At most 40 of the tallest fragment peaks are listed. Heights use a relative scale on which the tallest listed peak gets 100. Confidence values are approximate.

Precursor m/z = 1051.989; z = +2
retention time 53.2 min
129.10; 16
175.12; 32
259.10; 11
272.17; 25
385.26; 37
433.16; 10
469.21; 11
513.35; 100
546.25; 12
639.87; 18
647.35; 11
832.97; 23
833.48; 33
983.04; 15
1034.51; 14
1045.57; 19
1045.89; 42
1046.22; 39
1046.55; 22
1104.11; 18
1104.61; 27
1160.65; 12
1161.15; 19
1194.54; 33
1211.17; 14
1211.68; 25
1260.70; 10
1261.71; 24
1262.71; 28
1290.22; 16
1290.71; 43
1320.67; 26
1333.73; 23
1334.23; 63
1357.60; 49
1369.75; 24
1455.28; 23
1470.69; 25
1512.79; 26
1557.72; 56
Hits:
1) SSSGNISLYC(cam)C(cam)NLFDLPR (99%)
PTMs: carbamidomethylation on C10 and carbamidomethylation on C11; Calculated mass: 2101.9561 Da; Intensity explained: 29%; Bond coverage: 10 of 17; Protein match: Thiopurine S-methyltransferase (TPMT, Q17QQ2); Position in protein: 123-140; Observed mass: 2101.963 Da; Order not fixed by the main ion series: S1-N5, C11-L13, F14-D15
Labelled peaks:
y1+: 175.12
y2+: 272.17
y3+: 385.26
y5+: 647.35
y8+: 1034.51
y9+: 1194.54
y10+: 1357.60
y11+: 1470.69
y12+: 1557.72
b5+: 433.16
b6+: 546.25
SGN internal: 259.10

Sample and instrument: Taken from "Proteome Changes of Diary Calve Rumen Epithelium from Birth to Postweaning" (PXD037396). organism=Bos taurus. Sample conditions: strain: Holstein; material: rumen epithelium. Proteins were subjected to digestion with trypsin. Instrument: Q Exactive HF, HCD.